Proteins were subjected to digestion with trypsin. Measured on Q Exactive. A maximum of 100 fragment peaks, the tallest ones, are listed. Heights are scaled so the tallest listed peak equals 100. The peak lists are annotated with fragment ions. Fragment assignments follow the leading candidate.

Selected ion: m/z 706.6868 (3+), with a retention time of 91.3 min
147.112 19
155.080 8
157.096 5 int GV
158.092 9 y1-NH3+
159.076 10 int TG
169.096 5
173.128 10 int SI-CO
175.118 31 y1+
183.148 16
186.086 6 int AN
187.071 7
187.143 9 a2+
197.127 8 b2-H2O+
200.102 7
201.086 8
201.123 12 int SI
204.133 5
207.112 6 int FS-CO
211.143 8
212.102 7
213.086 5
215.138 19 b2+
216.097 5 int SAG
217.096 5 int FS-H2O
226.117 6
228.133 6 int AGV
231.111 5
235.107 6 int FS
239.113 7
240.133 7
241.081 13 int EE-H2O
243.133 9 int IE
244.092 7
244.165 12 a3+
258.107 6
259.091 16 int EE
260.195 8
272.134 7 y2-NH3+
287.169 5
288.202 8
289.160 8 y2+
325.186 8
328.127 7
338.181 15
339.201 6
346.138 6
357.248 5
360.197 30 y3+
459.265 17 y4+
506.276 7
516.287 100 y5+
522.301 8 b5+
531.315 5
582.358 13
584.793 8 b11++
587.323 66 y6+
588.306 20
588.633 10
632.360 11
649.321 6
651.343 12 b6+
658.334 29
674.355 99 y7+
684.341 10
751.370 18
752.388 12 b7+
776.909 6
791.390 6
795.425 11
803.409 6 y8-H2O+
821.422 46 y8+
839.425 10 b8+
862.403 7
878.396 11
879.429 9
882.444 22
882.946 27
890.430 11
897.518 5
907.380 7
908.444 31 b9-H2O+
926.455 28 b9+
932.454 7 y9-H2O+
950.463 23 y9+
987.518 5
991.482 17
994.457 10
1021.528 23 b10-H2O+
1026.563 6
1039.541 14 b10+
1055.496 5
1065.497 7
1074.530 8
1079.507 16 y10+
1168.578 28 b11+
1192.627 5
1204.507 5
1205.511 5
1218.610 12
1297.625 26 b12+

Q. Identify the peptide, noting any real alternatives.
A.
#1 LTGIHETSSIEEFSAGVANR | 99%

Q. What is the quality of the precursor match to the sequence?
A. The calculated m/z equals 706.6869; accordingly, the error equals -0.2 ppm.

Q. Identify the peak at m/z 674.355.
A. What appears at m/z 674.355 is y7+, namely the last 7 residues (SAGVANR), charge 1+.

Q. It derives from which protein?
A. Glutamine synthetase (LOC115592361, A0A671YVC0), residues 300 to 319.